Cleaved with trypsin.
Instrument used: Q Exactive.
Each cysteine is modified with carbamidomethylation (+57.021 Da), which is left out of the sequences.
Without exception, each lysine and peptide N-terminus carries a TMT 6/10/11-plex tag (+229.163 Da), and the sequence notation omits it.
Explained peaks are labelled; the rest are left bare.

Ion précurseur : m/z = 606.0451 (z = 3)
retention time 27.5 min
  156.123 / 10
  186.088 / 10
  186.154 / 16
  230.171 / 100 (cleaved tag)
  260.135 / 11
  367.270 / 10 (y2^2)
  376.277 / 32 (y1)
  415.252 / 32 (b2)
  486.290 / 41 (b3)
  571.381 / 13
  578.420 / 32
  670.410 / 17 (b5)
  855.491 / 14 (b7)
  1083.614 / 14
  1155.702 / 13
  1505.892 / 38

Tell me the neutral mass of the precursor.
The calculation (m/z − 1.00728) × 3 returns 1815.113 Da.

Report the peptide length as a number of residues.
It has 11 residues.

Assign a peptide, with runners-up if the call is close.
ANALAANLDKK
Reliability: 99%

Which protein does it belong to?
Myosin heavy chain, fast skeletal muscle (zgc:66156, A0AB32TF38), residues 1438 to 1448 (other genes whose proteins hold it: 9).

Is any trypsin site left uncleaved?
1 skipped, after K10.

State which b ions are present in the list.
b2, b3, b5 and b7.